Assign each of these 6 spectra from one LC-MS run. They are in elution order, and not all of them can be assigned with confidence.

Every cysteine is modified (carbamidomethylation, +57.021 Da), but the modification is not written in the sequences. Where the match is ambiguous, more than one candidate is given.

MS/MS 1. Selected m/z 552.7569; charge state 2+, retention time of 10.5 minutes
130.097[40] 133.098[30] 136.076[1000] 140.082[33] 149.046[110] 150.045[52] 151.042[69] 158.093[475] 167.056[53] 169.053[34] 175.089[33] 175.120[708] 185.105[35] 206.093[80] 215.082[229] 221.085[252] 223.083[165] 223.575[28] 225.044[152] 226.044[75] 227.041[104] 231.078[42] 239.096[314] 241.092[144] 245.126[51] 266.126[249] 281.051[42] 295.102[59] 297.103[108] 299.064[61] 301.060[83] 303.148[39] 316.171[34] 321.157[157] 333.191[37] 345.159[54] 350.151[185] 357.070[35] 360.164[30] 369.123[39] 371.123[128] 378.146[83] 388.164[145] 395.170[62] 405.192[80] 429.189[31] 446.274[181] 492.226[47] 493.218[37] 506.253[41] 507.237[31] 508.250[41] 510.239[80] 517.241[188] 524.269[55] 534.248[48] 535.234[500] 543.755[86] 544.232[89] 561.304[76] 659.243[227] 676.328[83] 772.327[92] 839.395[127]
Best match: not identified

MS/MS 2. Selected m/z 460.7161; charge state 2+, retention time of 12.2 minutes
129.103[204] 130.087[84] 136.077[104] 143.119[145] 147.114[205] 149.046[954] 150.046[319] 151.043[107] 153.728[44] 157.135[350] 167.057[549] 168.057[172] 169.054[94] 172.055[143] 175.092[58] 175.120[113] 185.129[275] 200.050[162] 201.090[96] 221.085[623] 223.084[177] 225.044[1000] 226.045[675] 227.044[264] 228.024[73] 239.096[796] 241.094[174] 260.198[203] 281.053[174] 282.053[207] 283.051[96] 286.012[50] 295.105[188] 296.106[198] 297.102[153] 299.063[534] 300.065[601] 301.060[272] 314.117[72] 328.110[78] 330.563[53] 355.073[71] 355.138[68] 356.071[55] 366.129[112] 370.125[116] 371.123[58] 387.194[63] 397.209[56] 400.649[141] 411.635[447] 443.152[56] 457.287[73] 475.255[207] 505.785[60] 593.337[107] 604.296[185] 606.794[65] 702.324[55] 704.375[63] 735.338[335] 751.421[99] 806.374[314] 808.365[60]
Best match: none found

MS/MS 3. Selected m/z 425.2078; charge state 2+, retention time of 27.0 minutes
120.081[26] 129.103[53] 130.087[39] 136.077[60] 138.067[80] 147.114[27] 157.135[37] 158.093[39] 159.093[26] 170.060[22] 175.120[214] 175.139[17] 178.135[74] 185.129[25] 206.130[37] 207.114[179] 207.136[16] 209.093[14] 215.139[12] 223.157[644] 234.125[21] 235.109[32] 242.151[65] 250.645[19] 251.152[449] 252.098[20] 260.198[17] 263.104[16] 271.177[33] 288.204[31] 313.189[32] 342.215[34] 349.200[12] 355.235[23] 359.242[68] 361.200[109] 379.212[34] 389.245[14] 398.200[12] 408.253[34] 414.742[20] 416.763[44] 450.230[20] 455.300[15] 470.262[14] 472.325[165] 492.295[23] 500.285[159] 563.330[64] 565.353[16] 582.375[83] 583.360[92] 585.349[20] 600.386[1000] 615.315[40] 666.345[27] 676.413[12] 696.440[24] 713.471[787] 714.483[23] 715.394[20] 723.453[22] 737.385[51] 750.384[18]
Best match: no reliable match

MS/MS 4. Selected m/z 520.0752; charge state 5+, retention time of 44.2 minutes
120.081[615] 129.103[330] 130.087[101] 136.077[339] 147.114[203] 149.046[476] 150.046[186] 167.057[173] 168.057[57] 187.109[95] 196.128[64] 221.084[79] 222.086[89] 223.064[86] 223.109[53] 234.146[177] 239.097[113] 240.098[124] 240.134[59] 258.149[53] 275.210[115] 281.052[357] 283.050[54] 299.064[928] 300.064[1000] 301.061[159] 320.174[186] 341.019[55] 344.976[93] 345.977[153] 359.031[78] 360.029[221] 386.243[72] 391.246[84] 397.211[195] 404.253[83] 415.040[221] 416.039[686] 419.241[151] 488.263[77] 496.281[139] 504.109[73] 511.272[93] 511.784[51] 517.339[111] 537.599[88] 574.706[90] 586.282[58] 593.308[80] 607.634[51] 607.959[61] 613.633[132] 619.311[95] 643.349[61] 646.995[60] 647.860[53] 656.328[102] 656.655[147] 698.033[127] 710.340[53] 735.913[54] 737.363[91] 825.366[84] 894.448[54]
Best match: RYVSSATEHSAIGNHIDQLIEKK
Probability correct: 99%
Calculated monoisotopic mass: 2595.3405 Da
Error: -0.3 ppm
Assignments: 147.11 -> y1, 275.21 -> y2, 404.25 -> y3, 517.34 -> y4, 647.86 -> y11^2, 320.17 -> b2, 419.24 -> b3, 593.31 -> b5, 894.45 -> b8, 737.36 -> b14^2, 537.60 -> b15^3, 613.63 -> b17^3, 656.33 -> b18^3, 129.10 -> y1-H2O, 130.09 -> y1-NH3, 386.24 -> y3-H2O, 488.26 -> b4-H2O, 586.28 -> b11-H2O^2, 391.25 -> a3, 136.08 -> imm. Y

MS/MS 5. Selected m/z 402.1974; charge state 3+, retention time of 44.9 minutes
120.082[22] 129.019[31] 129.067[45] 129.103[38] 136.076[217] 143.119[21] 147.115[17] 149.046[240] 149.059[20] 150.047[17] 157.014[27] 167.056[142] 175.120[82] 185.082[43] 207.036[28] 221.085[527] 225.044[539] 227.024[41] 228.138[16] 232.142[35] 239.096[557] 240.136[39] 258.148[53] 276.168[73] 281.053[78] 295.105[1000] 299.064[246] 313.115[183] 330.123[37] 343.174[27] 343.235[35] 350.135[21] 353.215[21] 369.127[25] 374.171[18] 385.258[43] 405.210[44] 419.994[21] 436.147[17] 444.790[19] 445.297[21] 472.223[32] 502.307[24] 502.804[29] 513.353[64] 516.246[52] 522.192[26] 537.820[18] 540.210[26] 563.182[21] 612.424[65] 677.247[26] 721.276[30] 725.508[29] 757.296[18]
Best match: not identified

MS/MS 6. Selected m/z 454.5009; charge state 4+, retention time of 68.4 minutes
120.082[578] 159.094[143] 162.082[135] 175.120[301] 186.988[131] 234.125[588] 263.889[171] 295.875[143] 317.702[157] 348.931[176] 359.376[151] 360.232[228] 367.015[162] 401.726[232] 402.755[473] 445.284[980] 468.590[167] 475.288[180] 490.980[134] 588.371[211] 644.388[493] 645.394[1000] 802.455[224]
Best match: no peptide assigned

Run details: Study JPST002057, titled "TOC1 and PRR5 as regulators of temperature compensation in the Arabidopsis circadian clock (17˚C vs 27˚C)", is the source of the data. Taxon: Arabidopsis thaliana. The sample was digested using trypsin. Acquisition details: instrument Orbitrap Exploris 480, fragmentation HCD.